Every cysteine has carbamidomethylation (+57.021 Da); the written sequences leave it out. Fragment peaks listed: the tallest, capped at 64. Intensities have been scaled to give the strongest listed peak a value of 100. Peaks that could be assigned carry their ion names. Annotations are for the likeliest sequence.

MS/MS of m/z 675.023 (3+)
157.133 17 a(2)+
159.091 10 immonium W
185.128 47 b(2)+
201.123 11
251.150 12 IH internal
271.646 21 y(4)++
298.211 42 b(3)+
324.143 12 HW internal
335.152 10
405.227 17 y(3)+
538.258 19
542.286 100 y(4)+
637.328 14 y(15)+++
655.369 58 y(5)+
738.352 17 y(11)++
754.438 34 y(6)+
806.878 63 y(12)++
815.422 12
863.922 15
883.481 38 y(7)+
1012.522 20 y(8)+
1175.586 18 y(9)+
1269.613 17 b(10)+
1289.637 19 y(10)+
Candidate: LALIHWNYEEVLHMVR (0.99)
Molecular formula: C94H143N25O23S
Theoretical neutral mass: 2022.0509 Da
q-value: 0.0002
Precursor neutral mass: 2022.047 Da

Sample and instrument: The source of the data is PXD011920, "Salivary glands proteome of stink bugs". Recorded for this sample: material: salivary glands (mature females); extract: soluble protein, trypsin digest. Cleaved with trypsin. Note that the instrument was Q Exactive Plus.